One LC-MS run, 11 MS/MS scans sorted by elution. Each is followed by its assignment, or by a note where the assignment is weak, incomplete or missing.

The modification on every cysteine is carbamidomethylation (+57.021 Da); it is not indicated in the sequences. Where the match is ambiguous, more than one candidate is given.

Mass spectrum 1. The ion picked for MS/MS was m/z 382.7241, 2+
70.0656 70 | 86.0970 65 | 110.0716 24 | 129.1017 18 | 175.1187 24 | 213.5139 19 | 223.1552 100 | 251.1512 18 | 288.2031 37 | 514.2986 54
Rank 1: KFLSGGR
Estimated probability: 35%
Ion assignments:
| m/z | ion |
|---|---|
| 86.0970 | immonium L/I |
| 175.1187 | y1 |

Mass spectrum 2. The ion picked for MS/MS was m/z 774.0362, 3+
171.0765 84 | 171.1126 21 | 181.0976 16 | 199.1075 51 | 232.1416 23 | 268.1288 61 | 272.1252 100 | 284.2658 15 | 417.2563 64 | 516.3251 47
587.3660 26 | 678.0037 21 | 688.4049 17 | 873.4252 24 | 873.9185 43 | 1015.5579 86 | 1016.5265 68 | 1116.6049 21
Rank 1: STTPTSPSTNDDTPETTAVGKGR
Estimated probability: 90%
Ion assignments:
| m/z | ion |
|---|---|
| 171.0765 | b2-H2O |
| 171.1126 | AV internal |
| 181.0976 | TP-H2O internal |
| 199.1075 | TP internal |
| 232.1416 | y2 |
| 272.1252 | b3-H2O |
| 417.2563 | y4 |
| 516.3251 | y5 |
| 587.3660 | y6 |
| 688.4049 | y7 |
| 873.4252 | y17++ |
| 1015.5579 | y10 |
| 1116.6049 | y11 |

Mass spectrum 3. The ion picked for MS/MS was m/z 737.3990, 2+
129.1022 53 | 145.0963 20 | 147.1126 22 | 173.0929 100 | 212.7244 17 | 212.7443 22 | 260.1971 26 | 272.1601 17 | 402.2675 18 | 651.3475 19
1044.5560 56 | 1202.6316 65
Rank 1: TAVSAGDKAAAEAALK
Estimated probability: 90%
Ion assignments:
| m/z | ion |
|---|---|
| 129.1022 | y1-H2O |
| 145.0963 | a2 |
| 147.1126 | y1 |
| 173.0929 | b2 |
| 260.1971 | y2 |
| 272.1601 | b3 |
| 402.2675 | y4 |
| 651.3475 | y14++ |
| 1044.5560 | y11 |
| 1202.6316 | y13 |

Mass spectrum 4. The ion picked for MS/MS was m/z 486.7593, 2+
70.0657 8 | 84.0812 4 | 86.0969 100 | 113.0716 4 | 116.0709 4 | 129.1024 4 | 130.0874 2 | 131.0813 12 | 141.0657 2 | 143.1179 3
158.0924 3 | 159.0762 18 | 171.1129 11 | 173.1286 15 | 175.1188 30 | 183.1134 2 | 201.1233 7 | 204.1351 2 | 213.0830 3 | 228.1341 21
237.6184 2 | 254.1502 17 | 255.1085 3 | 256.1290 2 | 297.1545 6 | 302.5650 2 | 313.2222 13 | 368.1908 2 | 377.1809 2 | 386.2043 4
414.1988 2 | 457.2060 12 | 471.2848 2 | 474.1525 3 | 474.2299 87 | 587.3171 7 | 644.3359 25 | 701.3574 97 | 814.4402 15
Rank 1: SALEVNPSR
Estimated probability: 30%
Ion assignments:
| m/z | ion |
|---|---|
| 70.0657 | immonium P |
| 86.0969 | immonium L/I |
| 131.0813 | a2 |
| 141.0657 | b2-H2O |
| 158.0924 | y1-NH3 |
| 159.0762 | b2 |
| 175.1188 | y1 |
| 254.1502 | b3-H2O |
| 701.3574 | y6 |
| 814.4402 | y7 |

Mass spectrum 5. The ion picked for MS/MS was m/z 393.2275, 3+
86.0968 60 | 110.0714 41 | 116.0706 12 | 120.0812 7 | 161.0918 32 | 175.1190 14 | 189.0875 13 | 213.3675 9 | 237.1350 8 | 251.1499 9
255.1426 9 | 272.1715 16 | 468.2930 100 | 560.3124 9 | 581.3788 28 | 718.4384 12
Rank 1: TSTAVHLPVPR
Estimated probability: 99%
Ion assignments:
| m/z | ion |
|---|---|
| 86.0968 | immonium L/I |
| 110.0714 | immonium H |
| 161.0918 | a2 |
| 175.1190 | y1 |
| 189.0875 | b2 |
| 237.1350 | VH internal |
| 251.1499 | HL internal |
| 255.1426 | y2-NH3 |
| 272.1715 | y2 |
| 468.2930 | y4 |
| 581.3788 | y5 |
| 718.4384 | y6 |

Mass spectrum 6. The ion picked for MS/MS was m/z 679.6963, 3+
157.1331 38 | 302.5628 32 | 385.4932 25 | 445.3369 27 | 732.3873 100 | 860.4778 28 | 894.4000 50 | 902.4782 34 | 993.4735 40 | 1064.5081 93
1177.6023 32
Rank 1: AIHDRDDAVALKNALEGTK
Estimated probability: 90%
Ion assignments:
| m/z | ion |
|---|---|
| 157.1331 | a2 |
| 732.3873 | y7 |
| 860.4778 | y8 |
| 894.4000 | b8 |
| 993.4735 | b9 |
| 1064.5081 | b10 |
| 1177.6023 | b11 |

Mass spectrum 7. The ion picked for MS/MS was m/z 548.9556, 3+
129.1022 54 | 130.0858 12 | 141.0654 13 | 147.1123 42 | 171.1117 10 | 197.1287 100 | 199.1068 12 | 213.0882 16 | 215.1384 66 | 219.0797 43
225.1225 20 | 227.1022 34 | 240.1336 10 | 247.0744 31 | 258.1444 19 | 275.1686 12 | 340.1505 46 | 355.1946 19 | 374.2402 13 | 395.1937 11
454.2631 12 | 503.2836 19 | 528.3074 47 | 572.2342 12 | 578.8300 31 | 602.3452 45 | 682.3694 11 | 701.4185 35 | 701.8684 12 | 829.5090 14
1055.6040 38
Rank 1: ELDMTPEKVVEVQK
Estimated probability: 99%
Ion assignments:
| m/z | ion |
|---|---|
| 129.1022 | y1-H2O |
| 130.0858 | y1-NH3 |
| 147.1123 | y1 |
| 171.1117 | TP-CO internal |
| 199.1068 | TP internal |
| 215.1384 | a2 |
| 219.0797 | DM-CO internal |
| 225.1225 | b2-H2O |
| 227.1022 | PE internal |
| 247.0744 | DM internal |
| 258.1444 | y2-NH3 |
| 275.1686 | y2 |
| 340.1505 | b3-H2O |
| 355.1946 | PEK internal |
| 374.2402 | y3 |
| 454.2631 | PEKV internal |
| 503.2836 | y4 |
| 528.3074 | y9++ |
| 572.2342 | b5-H2O |
| 578.8300 | y10++ |
| 602.3452 | y5 |
| 701.4185 | y6 |
| 701.8684 | y12++ |
| 829.5090 | y7 |
| 1055.6040 | y9 |

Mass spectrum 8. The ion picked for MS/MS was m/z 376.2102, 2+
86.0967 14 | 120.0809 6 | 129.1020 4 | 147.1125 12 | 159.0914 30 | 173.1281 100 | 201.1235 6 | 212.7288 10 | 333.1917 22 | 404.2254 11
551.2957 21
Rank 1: LSFAASR
Estimated probability: 55%
Ion assignments:
| m/z | ion |
|---|---|
| 86.0967 | immonium L/I |
| 120.0809 | immonium F |
| 173.1281 | a2 |
| 201.1235 | b2 |
| 333.1917 | y3 |
| 404.2254 | y4 |
| 551.2957 | y5 |

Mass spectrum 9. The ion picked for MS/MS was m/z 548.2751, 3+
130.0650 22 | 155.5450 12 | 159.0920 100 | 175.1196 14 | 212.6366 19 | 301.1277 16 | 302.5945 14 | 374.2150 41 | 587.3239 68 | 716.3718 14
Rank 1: AAWNIANWENVAQR
Estimated probability: 90%
Ion assignments:
| m/z | ion |
|---|---|
| 159.0920 | immonium W |
| 175.1196 | y1 |
| 301.1277 | WN internal |
| 374.2150 | y3 |
| 587.3239 | y5 |
| 716.3718 | y6 |

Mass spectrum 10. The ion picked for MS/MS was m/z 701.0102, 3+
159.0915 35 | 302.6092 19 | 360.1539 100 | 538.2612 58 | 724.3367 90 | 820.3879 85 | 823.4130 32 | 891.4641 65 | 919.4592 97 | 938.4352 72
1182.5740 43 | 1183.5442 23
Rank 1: SSLDRFNVPFDVWFSER
Estimated probability: 90%
Ion assignments:
| m/z | ion |
|---|---|
| 159.0915 | immonium W |
| 360.1539 | PFD internal |
| 538.2612 | y4 |
| 724.3367 | y5 |
| 820.3879 | b7 |
| 823.4130 | y6 |
| 891.4641 | a8 |
| 919.4592 | b8 |
| 938.4352 | y7 |
| 1182.5740 | y9 |

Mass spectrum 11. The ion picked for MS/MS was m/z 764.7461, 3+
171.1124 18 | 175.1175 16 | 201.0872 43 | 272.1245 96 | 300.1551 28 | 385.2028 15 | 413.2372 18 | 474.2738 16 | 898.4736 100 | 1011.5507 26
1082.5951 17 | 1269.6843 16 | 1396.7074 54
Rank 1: AAEIVAEVLGADAAISLSHEIGR
Estimated probability: 90%
Ion assignments:
| m/z | ion |
|---|---|
| 171.1124 | VA internal |
| 175.1175 | y1 |
| 201.0872 | AE internal |
| 272.1245 | b3 |
| 300.1551 | VAE internal |
| 385.2028 | b4 |
| 413.2372 | AEIV internal |
| 474.2738 | y4 |
| 898.4736 | y8 |
| 1011.5507 | y9 |
| 1082.5951 | y10 |
| 1396.7074 | y14 |

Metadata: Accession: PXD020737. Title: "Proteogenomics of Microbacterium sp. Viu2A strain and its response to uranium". Sampled organism(s): Microbacterium sp. Sample details: strain: Viu2A. Digested with trypsin. The data come from Q Exactive HF.